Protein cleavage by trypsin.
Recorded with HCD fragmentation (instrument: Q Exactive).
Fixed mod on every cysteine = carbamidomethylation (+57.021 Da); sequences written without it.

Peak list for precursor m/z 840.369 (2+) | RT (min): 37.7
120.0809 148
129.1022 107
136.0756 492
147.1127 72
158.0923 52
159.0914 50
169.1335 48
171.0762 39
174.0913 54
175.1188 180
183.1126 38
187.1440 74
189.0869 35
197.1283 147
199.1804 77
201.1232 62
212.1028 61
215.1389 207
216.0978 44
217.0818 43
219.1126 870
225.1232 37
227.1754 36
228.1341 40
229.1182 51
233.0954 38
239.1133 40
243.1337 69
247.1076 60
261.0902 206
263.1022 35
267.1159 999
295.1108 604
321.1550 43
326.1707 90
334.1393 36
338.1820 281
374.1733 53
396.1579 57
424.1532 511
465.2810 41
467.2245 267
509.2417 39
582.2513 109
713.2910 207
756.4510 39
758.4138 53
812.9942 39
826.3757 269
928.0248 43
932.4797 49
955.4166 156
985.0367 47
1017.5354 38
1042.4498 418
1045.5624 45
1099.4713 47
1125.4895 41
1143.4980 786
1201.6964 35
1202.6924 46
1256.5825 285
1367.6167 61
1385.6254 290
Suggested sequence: YMEITSELMDEYR - 0.50; else YMEITSEIMDEYR - 0.50
Precursor neutral mass: 1678.723 Da
Ion assignments for the first candidate: {"a2": 267.12, "y9": 1143.50, "b2": 295.11, "b3": 424.15, "Y immonium": 136.08, "y8": 1042.45, "y11": 1385.63, "y10": 1256.58, "y2": 338.18, "y6": 826.38, "y3": 467.22, "y5": 713.29, "IT internal": 215.14, "ME internal": 261.09, "y1": 175.12, "y7": 955.42, "IT-H2O internal": 197.13, "y4": 582.25, "IT-CO internal": 187.14, "EI internal": 243.13, "y11-H2O": 1367.62, "a3": 396.16, "MEI internal": 374.17, "y1-NH3": 158.09, "SE internal": 217.08, "y2-NH3": 321.16, "y9-H2O": 1125.49, "TS-H2O internal": 171.08, "ME-CO internal": 233.10, "EI-H2O internal": 225.12, "TS internal": 189.09}